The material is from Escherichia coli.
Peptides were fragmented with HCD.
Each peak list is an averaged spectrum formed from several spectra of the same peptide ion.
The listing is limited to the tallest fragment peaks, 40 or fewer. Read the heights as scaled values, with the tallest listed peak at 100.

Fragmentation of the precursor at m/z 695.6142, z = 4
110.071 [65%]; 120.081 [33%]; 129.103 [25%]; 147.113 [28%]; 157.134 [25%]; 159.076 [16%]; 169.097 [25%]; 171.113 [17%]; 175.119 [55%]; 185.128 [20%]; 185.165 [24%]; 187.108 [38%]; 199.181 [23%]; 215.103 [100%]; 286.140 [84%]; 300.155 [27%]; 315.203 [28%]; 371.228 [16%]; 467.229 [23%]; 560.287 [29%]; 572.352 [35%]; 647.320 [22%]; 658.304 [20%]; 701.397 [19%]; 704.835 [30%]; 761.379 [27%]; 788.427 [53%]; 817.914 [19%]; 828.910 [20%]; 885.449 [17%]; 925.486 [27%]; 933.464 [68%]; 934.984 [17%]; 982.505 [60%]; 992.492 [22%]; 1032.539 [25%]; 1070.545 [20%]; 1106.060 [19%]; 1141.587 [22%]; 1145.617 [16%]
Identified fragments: H immonium (110.071), internal AL-CO (157.134), internal VA (171.113), y_1 (175.119), internal AL (185.128), a_2 (187.108), b_2 (215.103), b_3 (286.140), internal DAL (300.155), y_10²⁺ (560.287), y_5 (572.352), y_12²⁺ (647.320), y_6 (701.397), y_13²⁺ (704.835), y_14²⁺ (761.379), y_7 (788.427), y_15²⁺ (817.914), y_8 (925.486), b_10 (933.464), y_9 (982.505), y_18²⁺ (992.492), b_11 (1032.539), y_20²⁺ (1070.545), y_21²⁺ (1106.060), y_22²⁺ (1141.587), b_12 (1145.617)
Proposed peptide: VDALVAAGVDVLLIDSSHGHSEGVLQR + a sodium ion in place of a proton (+21.982 Da) (site open) - 0.99